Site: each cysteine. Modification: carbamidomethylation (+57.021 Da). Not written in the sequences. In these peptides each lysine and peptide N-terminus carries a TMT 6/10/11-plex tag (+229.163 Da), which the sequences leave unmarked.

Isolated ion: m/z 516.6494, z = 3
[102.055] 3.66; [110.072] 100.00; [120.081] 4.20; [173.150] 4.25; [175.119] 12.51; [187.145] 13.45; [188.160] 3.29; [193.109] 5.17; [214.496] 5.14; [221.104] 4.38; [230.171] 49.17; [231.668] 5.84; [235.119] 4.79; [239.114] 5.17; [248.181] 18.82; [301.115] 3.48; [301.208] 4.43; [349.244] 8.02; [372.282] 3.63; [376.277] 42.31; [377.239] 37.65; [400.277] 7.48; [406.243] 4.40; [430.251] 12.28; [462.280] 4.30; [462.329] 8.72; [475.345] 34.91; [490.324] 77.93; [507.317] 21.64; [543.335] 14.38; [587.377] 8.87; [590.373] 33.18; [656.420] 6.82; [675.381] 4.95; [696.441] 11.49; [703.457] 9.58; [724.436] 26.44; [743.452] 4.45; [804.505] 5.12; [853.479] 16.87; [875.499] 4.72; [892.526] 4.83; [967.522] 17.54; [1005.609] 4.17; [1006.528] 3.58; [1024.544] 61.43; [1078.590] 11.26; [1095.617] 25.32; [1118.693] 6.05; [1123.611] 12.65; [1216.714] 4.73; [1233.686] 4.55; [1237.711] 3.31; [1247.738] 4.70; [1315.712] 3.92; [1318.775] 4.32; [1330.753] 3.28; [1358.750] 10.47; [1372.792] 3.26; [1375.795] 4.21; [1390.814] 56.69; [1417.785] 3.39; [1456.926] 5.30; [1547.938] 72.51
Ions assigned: imm(E) 102.055, y1 175.119, tag ion 230.171, b1 301.208, b2 430.251, b3 543.335, b4 656.420, y3-NH3 675.381, b5 743.452, y5-NH3 875.499, y5 892.526, y6 1005.609, y7 1118.693, y8 1247.738, parent 1547.938
Peptide matches:
1) AEIISLCKR 90%
Mods: only the fixed ones
Formula: C62[13C]8H124N16[15N]2O18S
Theoretical neutral mass: 1546.9271 Da
Matched intensity: 21%
Backbone bonds with an ion: 6 of 8
From protein: Serrate RNA effector molecule homolog (SRRT, Q9BXP5)
Precursor neutral mass: 1546.926 Da
Residues whose order the peaks leave open: L6-K8

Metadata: The sample derives from Homo sapiens. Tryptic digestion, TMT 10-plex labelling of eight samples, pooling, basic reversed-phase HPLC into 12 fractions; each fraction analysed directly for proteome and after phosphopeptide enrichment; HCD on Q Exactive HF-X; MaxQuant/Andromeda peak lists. Recorded for this sample: strain: iPSC line with NKX2-1 GFP and SFTPC tdTomato reporters; material: iPSC-derived alveolar epithelial type 2 cells; genotype: doxycycline-inducible KRAS G12D in AAVS1; extract: whole proteome; tmt mix: doxycycline vs vehicle. The sample was digested using trypsin. Analysis was carried out on Q Exactive HF-X. Processing: isotope clusters collapsed and converted to charge 1; other peaks left as measured.